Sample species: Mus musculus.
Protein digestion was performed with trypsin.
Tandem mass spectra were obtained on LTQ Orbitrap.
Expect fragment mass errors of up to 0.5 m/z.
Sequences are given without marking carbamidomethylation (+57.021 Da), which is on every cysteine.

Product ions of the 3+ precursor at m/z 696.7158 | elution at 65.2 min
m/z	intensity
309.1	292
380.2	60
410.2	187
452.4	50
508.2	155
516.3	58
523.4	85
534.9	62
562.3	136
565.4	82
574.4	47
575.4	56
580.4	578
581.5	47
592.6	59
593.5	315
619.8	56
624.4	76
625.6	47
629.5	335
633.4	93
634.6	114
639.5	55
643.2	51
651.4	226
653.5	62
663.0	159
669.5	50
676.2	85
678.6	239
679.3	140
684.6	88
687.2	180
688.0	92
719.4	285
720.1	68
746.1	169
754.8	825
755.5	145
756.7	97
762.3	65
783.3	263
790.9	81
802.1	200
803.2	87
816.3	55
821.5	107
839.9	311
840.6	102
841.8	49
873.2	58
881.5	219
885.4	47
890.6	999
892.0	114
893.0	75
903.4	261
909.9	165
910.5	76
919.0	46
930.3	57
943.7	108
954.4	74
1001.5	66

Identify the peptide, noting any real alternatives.
GPPGAQGPPGSPGPLGIAGLTGAR[+6.0201]
How sure: 0.99
Other possibilities: nothing close

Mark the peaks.
y3 or b4 (309.1) | b5 (380.2) | y4 (410.2) | b6 (508.2) | y11 2+ (516.3) | y5 (523.4) | y6-H2O (562.3) | y6 (580.4) | y6 isotope (581.5) | y13 2+ (593.5) | b15 2+ (634.6) | y7 (651.4) | b16 2+ (663.0) | b17 2+ (719.4) | b18 2+ (754.8) | y17 2+ (762.3) | b19 2+ (783.3) | y18 2+ (790.9) | b10 (816.3) | y9 (821.5) | b20 2+ (839.9) | b21-H2O 2+ or y20-H2O 2+ (881.5) | b11-H2O (885.4) | y20 2+ or b21 2+ (890.6) | b11 (903.4)

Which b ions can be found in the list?
b5, b6, b10, b11, b15, b16, b17, b18, b19 and b20.